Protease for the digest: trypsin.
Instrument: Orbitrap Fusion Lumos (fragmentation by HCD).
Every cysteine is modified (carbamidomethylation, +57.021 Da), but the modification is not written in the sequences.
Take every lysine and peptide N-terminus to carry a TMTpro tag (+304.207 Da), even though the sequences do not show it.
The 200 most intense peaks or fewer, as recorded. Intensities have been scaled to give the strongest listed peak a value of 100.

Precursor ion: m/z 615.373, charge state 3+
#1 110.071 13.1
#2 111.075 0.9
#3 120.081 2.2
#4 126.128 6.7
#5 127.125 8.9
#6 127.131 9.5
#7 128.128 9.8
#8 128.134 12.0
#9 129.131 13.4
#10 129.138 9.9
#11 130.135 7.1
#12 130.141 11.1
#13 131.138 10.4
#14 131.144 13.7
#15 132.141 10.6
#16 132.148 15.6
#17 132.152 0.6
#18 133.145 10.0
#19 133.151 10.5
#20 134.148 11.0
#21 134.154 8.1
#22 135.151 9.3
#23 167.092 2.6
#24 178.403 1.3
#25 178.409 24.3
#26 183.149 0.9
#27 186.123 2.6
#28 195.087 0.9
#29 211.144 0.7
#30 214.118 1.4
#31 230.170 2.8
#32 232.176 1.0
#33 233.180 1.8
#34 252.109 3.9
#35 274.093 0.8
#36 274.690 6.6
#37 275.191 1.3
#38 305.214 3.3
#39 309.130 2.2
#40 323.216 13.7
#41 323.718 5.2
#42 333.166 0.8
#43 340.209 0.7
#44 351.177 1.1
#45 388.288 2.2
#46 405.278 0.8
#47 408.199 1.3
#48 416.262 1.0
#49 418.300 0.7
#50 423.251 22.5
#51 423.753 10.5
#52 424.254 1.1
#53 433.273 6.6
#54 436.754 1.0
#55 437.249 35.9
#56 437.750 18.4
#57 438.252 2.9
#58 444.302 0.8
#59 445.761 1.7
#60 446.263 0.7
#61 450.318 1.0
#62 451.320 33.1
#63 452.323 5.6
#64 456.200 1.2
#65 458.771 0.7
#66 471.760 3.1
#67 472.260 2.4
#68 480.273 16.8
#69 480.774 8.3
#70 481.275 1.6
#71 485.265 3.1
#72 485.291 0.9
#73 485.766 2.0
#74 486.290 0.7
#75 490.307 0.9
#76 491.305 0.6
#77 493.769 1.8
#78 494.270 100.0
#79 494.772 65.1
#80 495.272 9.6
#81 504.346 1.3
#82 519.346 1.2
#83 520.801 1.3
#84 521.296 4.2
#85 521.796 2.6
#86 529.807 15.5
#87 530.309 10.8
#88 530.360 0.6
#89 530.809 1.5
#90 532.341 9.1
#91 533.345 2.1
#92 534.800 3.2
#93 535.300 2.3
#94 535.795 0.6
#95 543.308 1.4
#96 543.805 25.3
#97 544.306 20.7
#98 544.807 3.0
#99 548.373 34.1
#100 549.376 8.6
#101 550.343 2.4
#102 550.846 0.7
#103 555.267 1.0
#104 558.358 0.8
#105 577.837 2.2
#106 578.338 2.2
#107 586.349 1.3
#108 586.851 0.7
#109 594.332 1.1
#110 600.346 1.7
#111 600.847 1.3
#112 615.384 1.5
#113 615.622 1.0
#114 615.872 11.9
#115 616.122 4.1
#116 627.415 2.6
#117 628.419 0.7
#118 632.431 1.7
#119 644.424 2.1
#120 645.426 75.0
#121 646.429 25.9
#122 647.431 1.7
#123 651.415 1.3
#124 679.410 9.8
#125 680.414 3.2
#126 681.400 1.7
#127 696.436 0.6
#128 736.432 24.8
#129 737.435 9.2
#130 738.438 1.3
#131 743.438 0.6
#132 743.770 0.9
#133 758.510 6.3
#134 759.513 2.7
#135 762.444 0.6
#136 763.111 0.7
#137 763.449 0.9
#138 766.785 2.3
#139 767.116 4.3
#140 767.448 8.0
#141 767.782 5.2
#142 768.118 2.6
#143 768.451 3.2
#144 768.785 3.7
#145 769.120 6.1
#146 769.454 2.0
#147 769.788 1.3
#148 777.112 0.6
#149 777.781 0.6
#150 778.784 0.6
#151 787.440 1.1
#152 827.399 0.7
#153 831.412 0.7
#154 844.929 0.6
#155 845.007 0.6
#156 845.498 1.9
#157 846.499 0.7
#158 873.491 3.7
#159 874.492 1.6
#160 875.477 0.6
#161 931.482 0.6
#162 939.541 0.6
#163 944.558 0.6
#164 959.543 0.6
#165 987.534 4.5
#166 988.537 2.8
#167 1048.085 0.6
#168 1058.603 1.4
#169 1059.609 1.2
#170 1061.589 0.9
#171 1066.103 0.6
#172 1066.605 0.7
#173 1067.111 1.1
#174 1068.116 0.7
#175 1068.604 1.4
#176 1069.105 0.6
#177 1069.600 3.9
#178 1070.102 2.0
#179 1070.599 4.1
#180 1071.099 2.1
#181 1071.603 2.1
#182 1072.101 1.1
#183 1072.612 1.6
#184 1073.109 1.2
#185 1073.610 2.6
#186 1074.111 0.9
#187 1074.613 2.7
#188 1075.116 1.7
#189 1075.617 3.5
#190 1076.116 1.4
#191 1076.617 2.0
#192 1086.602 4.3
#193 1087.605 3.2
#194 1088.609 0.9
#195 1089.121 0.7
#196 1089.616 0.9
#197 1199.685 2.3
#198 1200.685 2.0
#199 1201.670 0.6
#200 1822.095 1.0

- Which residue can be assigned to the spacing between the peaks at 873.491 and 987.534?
  For a gap of 114.043, the match is asparagine (N), with residue mass 114.043.

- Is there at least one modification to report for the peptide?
  No modifications to list.

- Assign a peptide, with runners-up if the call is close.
  QVFGHNVIPPK
Estimated confidence: very strong, 99%

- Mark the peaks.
  y1 at 451.320, y2 at 548.373, y2(2+) at 274.690, y3 at 645.426, y3(2+) at 323.216, y4 at 758.510, b1 at 433.273, b2 at 532.341, b3 at 679.410, b4 at 736.432, b5 at 873.491, b5(2+) at 437.249, b6 at 987.534, b6(2+) at 494.270, b7 at 1086.602, b7(2+) at 543.805, b8 at 1199.685, b8(2+) at 600.346, y2-H2O at 530.360, y3-H2O at 627.415, b6-H2O(2+) at 485.265, b7-H2O(2+) at 534.800, a1 at 405.278, a2 at 504.346, a3 at 651.415, a5 at 845.498, a6 at 959.543, a7 at 1058.603, internal-GH-CO at 167.092, internal-IP-CO at 183.149, internal-NV-CO at 186.123, internal-GH at 195.087, internal-IP at 211.144, internal-NV at 214.118, internal-HN at 252.109, internal-GHN at 309.130, internal-HNV at 351.177, internal-GHNV at 408.199, internal-NVIP at 424.254, internal-FGHN at 456.200, imm H at 110.071, imm F at 120.081, whole tag at 305.214, reporter ion at 126.128, reporter ion at 127.125, reporter ion at 127.131, reporter ion at 128.128, reporter ion at 128.134, reporter ion at 129.131, reporter ion at 129.138, reporter ion at 130.135, reporter ion at 130.141, reporter ion at 131.138, reporter ion at 131.144, reporter ion at 132.141, reporter ion at 132.148, reporter ion at 132.152, reporter ion at 133.145, reporter ion at 133.151, reporter ion at 134.148, reporter ion at 134.154, reporter ion at 135.151, imm H M+1 at 111.075, y2(2+) M+1 at 275.191, y3(2+) M+1 at 323.718, b5(2+) M+1 at 437.750, b5(2+) M+2 at 438.252, y1 M+1 at 452.323, b6-H2O(2+) M+1 at 485.766, b6(2+) M+1 at 494.772, b6(2+) M+2 at 495.272, b2 M+1 at 533.345, b7-H2O(2+) M+1 at 535.300, b7(2+) M+1 at 544.306, b7(2+) M+2 at 544.807, y2 M+1 at 549.376, b8(2+) M+1 at 600.847, y3-H2O M+1 at 628.419, y3 M+1 at 646.429, y3 M+2 at 647.431, b3 M+1 at 680.414, b4 M+1 at 737.435, b4 M+2 at 738.438, y4 M+1 at 759.513, a5 M+1 at 846.499, b5 M+1 at 874.492, b6 M+1 at 988.537, a7 M+1 at 1059.609, b7 M+1 at 1087.605, b7 M+2 at 1088.609, b7 M+3 at 1089.616, b8 M+1 at 1200.685

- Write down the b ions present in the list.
  b1, b2, b3, b4, b5, b6, b7 and b8.

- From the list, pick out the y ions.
  y1, y2, y3 and y4.

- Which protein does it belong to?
  Plasma membrane calcium-transporting ATPase 4 (ATP2B4, P23634), residues 78 to 88.